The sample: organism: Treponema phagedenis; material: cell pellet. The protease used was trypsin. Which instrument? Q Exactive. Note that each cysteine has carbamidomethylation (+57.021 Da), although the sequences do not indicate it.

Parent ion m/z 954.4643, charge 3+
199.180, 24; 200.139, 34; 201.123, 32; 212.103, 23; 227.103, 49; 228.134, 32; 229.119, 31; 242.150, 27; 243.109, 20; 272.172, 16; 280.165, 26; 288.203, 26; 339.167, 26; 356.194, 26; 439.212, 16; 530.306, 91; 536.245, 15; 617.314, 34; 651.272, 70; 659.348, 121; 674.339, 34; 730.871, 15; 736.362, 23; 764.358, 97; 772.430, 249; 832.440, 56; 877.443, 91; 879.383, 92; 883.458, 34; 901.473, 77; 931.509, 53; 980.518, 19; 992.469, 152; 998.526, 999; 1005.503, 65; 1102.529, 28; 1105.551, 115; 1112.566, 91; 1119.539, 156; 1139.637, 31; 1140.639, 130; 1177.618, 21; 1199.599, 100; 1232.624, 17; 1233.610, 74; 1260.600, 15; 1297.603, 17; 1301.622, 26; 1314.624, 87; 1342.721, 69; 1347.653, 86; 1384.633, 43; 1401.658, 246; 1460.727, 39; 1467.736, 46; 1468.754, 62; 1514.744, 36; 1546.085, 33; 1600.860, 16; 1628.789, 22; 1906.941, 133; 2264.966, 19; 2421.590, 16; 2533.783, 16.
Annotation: 200.139 = internal-NL-CO | 201.123 = a2 | 212.103 = internal-NP | 227.103 = internal-PE | 228.134 = internal-NL | 229.119 = b2 | 242.150 = internal-LQ | 243.109 = internal-QN | 288.203 = y2 | 356.194 = internal-LQN | 530.306 = y4 | 536.245 = internal-PATEH | 617.314 = b11 2+ | 651.272 = internal-PATEHD | 659.348 = y5 | 730.871 = b13 2+ | 736.362 = a7 | 764.358 = b7 | 772.430 = y6 | 879.383 = b8 | 883.458 = y7-H2O | 901.473 = y7 | 980.518 = y8-H2O | 992.469 = b9 | 998.526 = y8 | 1105.551 = b10 | 1112.566 = y9 | 1199.599 = y10 | 1233.610 = b11 | 1297.603 = y11-NH3 | 1314.624 = y11 | 1347.653 = b12 | 1384.633 = y12-NH3 | 1401.658 = y12 | 1460.727 = b13 | 1514.744 = y13 | 1628.789 = y14
Interpretation: IDPATEHDILQNLSDSNPELEQNIR [0.90]
Modified residues: none | Calculated monoisotopic mass: 2860.3839 Da | Precursor error: -4.5 ppm | Share of listed intensity explained: 73% | Bond coverage: 17 of 24 | Source protein: Flagellar motor switch protein FliG (FUT82_13045, A0A0B7GRG0) | Measured neutral mass: 2860.371 Da | Stretches of unproven order: I1-D2, P3-H7, Q22-N23, I24-R25